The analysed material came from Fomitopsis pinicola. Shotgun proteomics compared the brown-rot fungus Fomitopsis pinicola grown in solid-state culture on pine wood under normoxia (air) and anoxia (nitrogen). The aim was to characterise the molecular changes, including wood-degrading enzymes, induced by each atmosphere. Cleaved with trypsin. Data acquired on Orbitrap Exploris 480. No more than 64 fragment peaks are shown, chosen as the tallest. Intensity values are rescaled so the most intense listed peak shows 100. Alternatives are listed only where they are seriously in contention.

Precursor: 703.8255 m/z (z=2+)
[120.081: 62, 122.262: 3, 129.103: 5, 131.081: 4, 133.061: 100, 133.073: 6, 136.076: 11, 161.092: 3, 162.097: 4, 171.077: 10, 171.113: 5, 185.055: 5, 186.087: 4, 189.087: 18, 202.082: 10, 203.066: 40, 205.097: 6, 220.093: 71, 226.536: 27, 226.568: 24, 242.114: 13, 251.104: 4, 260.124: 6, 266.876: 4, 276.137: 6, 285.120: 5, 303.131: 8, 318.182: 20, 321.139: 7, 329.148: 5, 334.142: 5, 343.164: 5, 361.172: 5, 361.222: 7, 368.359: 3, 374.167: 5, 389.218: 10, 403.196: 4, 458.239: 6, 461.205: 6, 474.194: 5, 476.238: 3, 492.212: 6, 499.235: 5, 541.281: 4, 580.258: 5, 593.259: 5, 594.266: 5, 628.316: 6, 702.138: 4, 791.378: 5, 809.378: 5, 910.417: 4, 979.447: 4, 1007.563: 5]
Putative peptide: LGFASTSYTSATSN
Probability correct: 99%
Monoisotopic mass: 1405.6361 Da
Error: +0.2 ppm
Bonds covered: 7 of 13
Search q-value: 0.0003
Fragment ions: y_1 at 133.06, y_2 at 220.09, y_3 at 321.14, y_6 at 580.26, b_2 at 171.11, b_3 at 318.18, b_4 at 389.22, y_2-H2O at 202.08, y_2-NH3 at 203.07, y_3-H2O at 303.13, y_4-H2O at 374.17, b_5-H2O at 458.24, b_8-H2O at 809.38, a_4 at 361.22, int ST-CO at 161.09, int ST-H2O at 171.08, int ST at 189.09, int GF at 205.10, int AST-H2O at 242.11, int SY at 251.10, int AST at 260.12, int TSAT at 361.17, immonium F at 120.08, immonium Y at 136.08